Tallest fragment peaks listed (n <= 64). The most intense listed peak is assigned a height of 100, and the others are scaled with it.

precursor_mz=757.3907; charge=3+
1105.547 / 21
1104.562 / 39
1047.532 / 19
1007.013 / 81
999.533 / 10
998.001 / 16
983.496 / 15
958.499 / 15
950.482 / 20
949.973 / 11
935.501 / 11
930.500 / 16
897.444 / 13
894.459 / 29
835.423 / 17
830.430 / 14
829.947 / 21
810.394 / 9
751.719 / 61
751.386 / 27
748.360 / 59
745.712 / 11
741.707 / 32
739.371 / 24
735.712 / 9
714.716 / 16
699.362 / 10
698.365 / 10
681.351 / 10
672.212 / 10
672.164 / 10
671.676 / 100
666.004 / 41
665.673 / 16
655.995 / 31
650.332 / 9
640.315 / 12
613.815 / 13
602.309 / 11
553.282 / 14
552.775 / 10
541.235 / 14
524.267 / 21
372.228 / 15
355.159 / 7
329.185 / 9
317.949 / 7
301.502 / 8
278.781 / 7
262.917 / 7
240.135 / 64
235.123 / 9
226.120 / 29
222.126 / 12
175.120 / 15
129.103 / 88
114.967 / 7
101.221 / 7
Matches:
1. EKPQEGEVVAVGPGKM[Oxidation]EKGER (90%)
Precursor error: +5.7 ppm; Intensity explained: 46%; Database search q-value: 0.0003; Source protein: Co-chaperonin GroES (groES, A0A8S0XB40); Residues: 33-53; Residues the ladder does not order: E1-K2, G6-V8, V9-A10, G14-E20
What each peak is: 175.120 = y1, 240.135 = b2-H2O, 524.267 = y9++, 552.775 = y10++, 602.309 = y11++, 671.676 = y19+++, 751.386 = prec-H2O+++, 751.719 = prec-NH3+++, 829.947 = y16++, 894.459 = y17++, 897.444 = b8, 949.973 = y18-NH3++, 950.482 = y8, 958.499 = y18++, 998.001 = y19-H2O++, 1007.013 = y19++, 1047.532 = y9, 1104.562 = y10

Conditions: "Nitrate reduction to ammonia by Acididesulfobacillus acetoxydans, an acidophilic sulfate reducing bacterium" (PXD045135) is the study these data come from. Sample species: Acididesulfobacillus acetoxydans. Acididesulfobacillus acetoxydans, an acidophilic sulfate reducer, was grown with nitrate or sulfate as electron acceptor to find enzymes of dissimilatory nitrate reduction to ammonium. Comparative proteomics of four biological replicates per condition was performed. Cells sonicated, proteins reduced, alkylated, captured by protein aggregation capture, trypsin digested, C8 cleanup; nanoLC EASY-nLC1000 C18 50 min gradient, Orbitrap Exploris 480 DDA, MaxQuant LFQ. Sample conditions: strain: DSM 29876; material: cells; medium: anoxic basal medium with glycerol and yeast extract; time: mid-exponential phase; treatment: nitrate as electron acceptor (20 mM nitrate). Protease for the digest: trypsin. For these measurements the instrument was Orbitrap Exploris 480 and fragmentation was done by HCD.